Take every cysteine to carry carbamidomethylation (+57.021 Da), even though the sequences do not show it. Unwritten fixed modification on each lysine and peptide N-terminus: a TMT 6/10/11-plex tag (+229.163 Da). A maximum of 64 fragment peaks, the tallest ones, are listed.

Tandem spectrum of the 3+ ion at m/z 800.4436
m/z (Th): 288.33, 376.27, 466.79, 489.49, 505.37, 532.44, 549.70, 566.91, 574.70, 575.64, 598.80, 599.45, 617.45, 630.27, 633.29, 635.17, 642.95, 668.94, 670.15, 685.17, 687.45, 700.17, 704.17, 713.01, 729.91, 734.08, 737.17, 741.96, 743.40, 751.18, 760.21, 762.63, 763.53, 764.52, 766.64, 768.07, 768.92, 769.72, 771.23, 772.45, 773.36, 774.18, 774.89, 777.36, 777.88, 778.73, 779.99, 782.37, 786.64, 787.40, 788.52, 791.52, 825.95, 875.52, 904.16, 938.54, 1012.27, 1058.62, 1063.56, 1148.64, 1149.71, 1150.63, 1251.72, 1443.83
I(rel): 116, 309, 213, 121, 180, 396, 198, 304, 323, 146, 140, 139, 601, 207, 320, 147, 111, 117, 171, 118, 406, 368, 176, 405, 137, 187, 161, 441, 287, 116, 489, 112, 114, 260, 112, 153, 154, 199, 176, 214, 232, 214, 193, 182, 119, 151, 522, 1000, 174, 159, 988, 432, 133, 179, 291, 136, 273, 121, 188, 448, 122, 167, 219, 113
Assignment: NVSYVSAISTPIFSAQEK (very high, 98%)
Elemental formula: C103[13C]8H177N23[15N]2O33
Monoisotopic mass: 2398.3150 Da
Precursor mass error: -2.5 ppm
Explained intensity: 28%
Bonds covered: 9 of 17
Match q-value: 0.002
Protein's organism: Mus musculus
Measured neutral mass: 2398.309 Da
Stretches of unproven order: N1-I8, P11-I12
Peak assignments: y1 (376.27), y2 (505.37), y3 (633.29), y4 (704.17), y5 (791.52), y6 (938.54), y8 (1148.64), y10^2+ (668.94), b8 (1063.56), b8^2+ (532.44), b9 (1150.63), b10 (1251.72), y5-H2O (773.36), b9-H2O^2+ (566.91), b10-H2O^2+ (617.45), b12-H2O (1443.83), y8 isotope (1149.71)

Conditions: The analysed material came from Mus musculus. The sample: strain: embryonic stem cells; material: cells; extract: CAPTURE2.0 biotin pull-down (biotinylated dCas9 with MIR-targeting sgRNAs). The peptides result from digestion with trypsin. Note that the data were acquired on Orbitrap Eclipse with CID fragmentation. Fragment tolerance: 0.5 m/z.